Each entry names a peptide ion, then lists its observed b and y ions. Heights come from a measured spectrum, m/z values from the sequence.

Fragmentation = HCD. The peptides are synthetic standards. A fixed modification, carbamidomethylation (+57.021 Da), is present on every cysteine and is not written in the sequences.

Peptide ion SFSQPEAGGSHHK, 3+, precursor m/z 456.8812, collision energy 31
Mz = 147.113, intensity = 11, annotation = y1
Mz = 211.119, intensity = 1, annotation = y3++
Mz = 235.108, intensity = 34, annotation = b2
Mz = 254.635, intensity = 1, annotation = y4++
Mz = 283.146, intensity = 2, annotation = y5++
Mz = 284.172, intensity = 14, annotation = y2
Mz = 311.656, intensity = 4, annotation = y6++
Mz = 322.140, intensity = 6, annotation = b3
Mz = 347.175, intensity = 11, annotation = y7++
Mz = 411.696, intensity = 2, annotation = y8++
Mz = 421.231, intensity = 4, annotation = y3
Mz = 450.198, intensity = 3, annotation = b4
Mz = 460.223, intensity = 100, annotation = y9++
Mz = 508.263, intensity = 2, annotation = y4
Mz = 524.252, intensity = 1, annotation = y10++
Mz = 547.251, intensity = 4, annotation = b5
Mz = 565.284, intensity = 6, annotation = y5
Mz = 567.768, intensity = 14, annotation = y11++
Mz = 622.306, intensity = 25, annotation = y6
Mz = 641.302, intensity = 4, annotation = y12++
Mz = 676.294, intensity = 2, annotation = b6
Mz = 693.343, intensity = 33, annotation = y7
Mz = 822.385, intensity = 10, annotation = y8
Mz = 919.438, intensity = 49, annotation = y9

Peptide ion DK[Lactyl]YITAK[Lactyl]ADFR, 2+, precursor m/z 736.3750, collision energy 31
Mz = 175.119, intensity = 36, annotation = y1
Mz = 316.150, intensity = 100, annotation = b2
Mz = 322.187, intensity = 39, annotation = y2
Mz = 390.206, intensity = 2, annotation = y6++
Mz = 437.214, intensity = 5, annotation = y3
Mz = 479.214, intensity = 55, annotation = b3
Mz = 508.251, intensity = 9, annotation = y4
Mz = 518.271, intensity = 1, annotation = b8++
Mz = 592.298, intensity = 4, annotation = b4
Mz = 708.367, intensity = 20, annotation = y5
Mz = 764.383, intensity = 1, annotation = b6
Mz = 779.405, intensity = 23, annotation = y6
Mz = 880.452, intensity = 70, annotation = y7
Mz = 964.499, intensity = 1, annotation = b7
Mz = 993.536, intensity = 46, annotation = y8
Mz = 1156.600, intensity = 55, annotation = y9
Mz = 1297.631, intensity = 1, annotation = b10
Mz = 1356.716, intensity = 1, annotation = y10

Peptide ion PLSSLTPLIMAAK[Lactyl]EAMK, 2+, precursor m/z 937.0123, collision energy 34
Mz = 147.113, intensity = 18, annotation = y1
Mz = 211.144, intensity = 86, annotation = b2
Mz = 278.153, intensity = 6, annotation = y2
Mz = 298.176, intensity = 59, annotation = b3
Mz = 349.190, intensity = 31, annotation = y3
Mz = 385.208, intensity = 28, annotation = b4
Mz = 478.233, intensity = 14, annotation = y4
Mz = 498.292, intensity = 12, annotation = b5
Mz = 599.340, intensity = 16, annotation = b6
Mz = 678.349, intensity = 27, annotation = y5
Mz = 749.386, intensity = 22, annotation = y6
Mz = 820.423, intensity = 26, annotation = y7
Mz = 951.464, intensity = 38, annotation = y8
Mz = 1064.548, intensity = 21, annotation = y9
Mz = 1274.685, intensity = 100, annotation = y11
Mz = 1375.732, intensity = 32, annotation = y12
Mz = 1575.849, intensity = 5, annotation = y14
Mz = 1662.880, intensity = 12, annotation = y15

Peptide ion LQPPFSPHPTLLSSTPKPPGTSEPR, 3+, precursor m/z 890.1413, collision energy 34
Mz = 175.119, intensity = 43, annotation = y1
Mz = 242.150, intensity = 47, annotation = b2
Mz = 272.172, intensity = 70, annotation = y2
Mz = 420.714, intensity = 61, annotation = y8++
Mz = 743.368, intensity = 34, annotation = y7
Mz = 840.421, intensity = 100, annotation = y8
Mz = 882.978, intensity = 44, annotation = y17++
Mz = 951.508, intensity = 18, annotation = y18++
Mz = 1000.034, intensity = 28, annotation = y19++
Mz = 1065.569, intensity = 38, annotation = y10
Mz = 1165.611, intensity = 19, annotation = y22++
Mz = 1166.616, intensity = 27, annotation = y11
Mz = 1214.137, intensity = 48, annotation = y23++
Mz = 1215.652, intensity = 24, annotation = b11
Mz = 1340.680, intensity = 15, annotation = y13